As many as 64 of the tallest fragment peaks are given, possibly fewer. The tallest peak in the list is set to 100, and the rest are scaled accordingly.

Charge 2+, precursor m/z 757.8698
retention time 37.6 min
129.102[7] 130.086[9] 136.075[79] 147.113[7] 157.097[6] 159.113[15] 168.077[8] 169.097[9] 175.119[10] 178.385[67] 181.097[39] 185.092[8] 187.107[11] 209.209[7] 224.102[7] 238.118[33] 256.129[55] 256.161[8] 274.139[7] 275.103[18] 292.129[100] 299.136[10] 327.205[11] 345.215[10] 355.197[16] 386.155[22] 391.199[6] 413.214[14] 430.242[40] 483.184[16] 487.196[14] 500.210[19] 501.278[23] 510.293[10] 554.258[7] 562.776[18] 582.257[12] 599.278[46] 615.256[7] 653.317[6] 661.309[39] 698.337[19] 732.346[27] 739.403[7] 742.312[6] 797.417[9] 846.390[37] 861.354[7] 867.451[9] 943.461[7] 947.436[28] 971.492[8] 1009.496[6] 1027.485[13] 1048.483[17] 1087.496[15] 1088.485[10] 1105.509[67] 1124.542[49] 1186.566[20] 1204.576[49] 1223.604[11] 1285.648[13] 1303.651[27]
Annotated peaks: 147.113 is y1 +K; 510.293 is y4 +TYV; 739.403 is y6 +TQ; 867.451 is y7 +Q; 1027.485 is y8 +C(+57.02); 1124.542 is y9 +P; 562.776 is y9(2+); 1223.604 is y10 +V; 292.129 is b2 +YQ; 391.199 is b3 +V; 129.102 is y1-18; 130.086 is y1-17; 554.258 is y9-17(2+); 275.103 is b2-17; 1088.485 is b9-18; 487.196 is int(PC(+57.02)QT); 615.256 is int(PC(+57.02)QTQ); 136.075 is immonium Y
Likeliest peptide: YQVPC(+57.02)QTQTYVK
Certainty: 99%
Molecular formula: C67H103N17O21S
Theoretical neutral mass: 1513.7235 Da
Error: +1.0 ppm
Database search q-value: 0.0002
Source protein: Protein KPLCE (KPLCE, Q5T750)
Position in protein: 58-69
Organism: Homo sapiens
Measured neutral mass: 1513.725 Da
Order not shown by the fragments: Y1-Q2, T7-Q8, T9-V11
Probable co-eluting peptide: VSSVPSNSNVVVGTTNAC(+57.02)APSAR, 3+, precursor 758.71. Ions: 175.119 is y1; 187.107 is b2; 274.139 is b3; 430.242 is y4; 501.278 is y5; 661.309 is y6; 732.346 is y7; 846.390 is y8; 947.436 is y9; 1048.483 is y10; 1105.509 is y11; 1204.576 is y12; 1303.651 is y13

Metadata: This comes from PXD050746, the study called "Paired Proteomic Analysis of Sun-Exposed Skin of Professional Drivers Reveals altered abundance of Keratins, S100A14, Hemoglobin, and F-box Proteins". Species sampled: Homo sapiens. Sample details: material: facial skin (microdermabrasion sample). Protein cleavage by trypsin. Tandem mass spectra were obtained on Orbitrap Fusion Lumos by means of HCD fragmentation.